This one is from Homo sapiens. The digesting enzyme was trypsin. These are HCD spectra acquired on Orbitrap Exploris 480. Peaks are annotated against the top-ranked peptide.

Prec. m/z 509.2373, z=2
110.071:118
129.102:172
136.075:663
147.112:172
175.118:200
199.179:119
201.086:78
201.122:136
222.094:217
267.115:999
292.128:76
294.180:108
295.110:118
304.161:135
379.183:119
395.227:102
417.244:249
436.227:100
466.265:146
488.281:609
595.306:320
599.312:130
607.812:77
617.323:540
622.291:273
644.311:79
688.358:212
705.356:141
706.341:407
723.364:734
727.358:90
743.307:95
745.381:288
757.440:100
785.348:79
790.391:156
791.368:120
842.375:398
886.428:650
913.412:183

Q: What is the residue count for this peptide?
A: It has 8 residues.

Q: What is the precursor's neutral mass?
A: Mass (neutral) 1016.460 Da, computed as (m/z − 1.00728) × 2.

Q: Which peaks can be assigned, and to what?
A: 147.112 y1, 294.180 y2, 395.227 y3, 466.265 y4, 595.306 y5, 723.364 y6, 886.428 y7, 295.110 b2, 129.102 y1-18, 705.356 y6-18, 706.341 y6-17, 267.115 a2, 201.086 int(EA), 292.128 int(YQ), 136.075 Imm-Y

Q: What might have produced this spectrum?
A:
1. MYQEATFK, 99%

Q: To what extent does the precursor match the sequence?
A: Error -3.6 ppm vs. calculated m/z 509.2391.

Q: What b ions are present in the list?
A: b2.

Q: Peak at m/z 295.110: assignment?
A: mz=295.110; ion=b2; description=the first 2 residues (MY), charge 1+